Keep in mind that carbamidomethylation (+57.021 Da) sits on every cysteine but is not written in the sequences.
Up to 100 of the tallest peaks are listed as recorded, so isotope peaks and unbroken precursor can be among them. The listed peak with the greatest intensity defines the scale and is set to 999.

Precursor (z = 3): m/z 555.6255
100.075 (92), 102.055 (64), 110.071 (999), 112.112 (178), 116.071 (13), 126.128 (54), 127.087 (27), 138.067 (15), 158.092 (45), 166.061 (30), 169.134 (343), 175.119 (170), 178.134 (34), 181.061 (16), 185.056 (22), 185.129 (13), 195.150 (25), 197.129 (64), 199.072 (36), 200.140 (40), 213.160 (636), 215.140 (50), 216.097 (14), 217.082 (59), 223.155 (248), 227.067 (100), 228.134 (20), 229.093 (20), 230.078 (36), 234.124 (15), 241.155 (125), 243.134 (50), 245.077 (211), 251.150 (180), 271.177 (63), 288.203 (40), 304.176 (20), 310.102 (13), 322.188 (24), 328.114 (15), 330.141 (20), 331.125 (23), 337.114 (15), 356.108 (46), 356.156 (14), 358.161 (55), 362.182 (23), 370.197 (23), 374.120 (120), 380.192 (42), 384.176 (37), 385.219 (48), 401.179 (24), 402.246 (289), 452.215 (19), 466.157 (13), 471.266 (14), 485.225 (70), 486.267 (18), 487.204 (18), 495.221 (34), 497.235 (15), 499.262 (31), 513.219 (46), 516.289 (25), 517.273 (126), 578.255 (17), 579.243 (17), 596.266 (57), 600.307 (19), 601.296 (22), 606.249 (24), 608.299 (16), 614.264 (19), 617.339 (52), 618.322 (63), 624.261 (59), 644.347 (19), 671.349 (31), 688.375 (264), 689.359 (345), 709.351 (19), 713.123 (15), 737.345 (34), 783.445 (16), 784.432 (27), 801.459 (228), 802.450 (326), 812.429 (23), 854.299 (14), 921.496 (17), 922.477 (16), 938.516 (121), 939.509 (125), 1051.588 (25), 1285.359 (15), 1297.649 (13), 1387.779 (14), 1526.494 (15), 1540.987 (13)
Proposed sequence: [Delta:H(2)C(2)]-TLEDELHIATNNLR 0.80
Assigned peaks: y1 +R = 175.119; y2 +L = 288.203; y3 +N = 402.246; y4 +N = 516.289; y5 +T = 617.339; y6 +A = 688.375; y7 +I = 801.459; y8 +H = 938.516; b2 +[Delta:H(2)C(2)]-TL = 241.155; b3 +E = 370.197; b4 +D = 485.225; b5 +E = 614.264; y1-NH3 = 158.092; y2-NH3 = 271.177; y3-NH3 = 385.219; y4-NH3 = 499.262; y5-NH3 = 600.307; y6-NH3 = 671.349; y7-H2O = 783.445; y7-NH3 = 784.432; y8-NH3 = 921.496; a1 = 100.075; a2 = 213.160; int. IA = 185.129; int. NL-CO = 200.140; int. LE-CO = 215.140; int. TN = 216.097; int. ED-CO = 217.082; int. LH-CO = 223.155; int. ED-H2O = 227.067; int. NL = 228.134; int. NN = 229.093; int. LE = 243.134; int. ED = 245.077; int. LH = 251.150; int. HIA = 322.188; int. TNN = 330.141; int. EDE-H2O = 356.108; int. LED = 358.161; int. ELH-H2O = 362.182; int. EDE = 374.120; int. ELH = 380.192; int. ATNN = 401.179; int. LEDE = 487.204; int. DELH = 495.221; E immonium = 102.055; H immonium = 110.071

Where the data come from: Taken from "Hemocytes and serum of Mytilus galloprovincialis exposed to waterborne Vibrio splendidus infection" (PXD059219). The sample originates from Mytilus galloprovincialis. Recorded for this sample: run type: fraction series; material: hemocytes; tmt mix: 5 control and 5 Vibrio splendidus infected pools; fraction: high pH fraction 1. Proteins were digested with trypsin. The instrument used was LTQ Orbitrap Elite.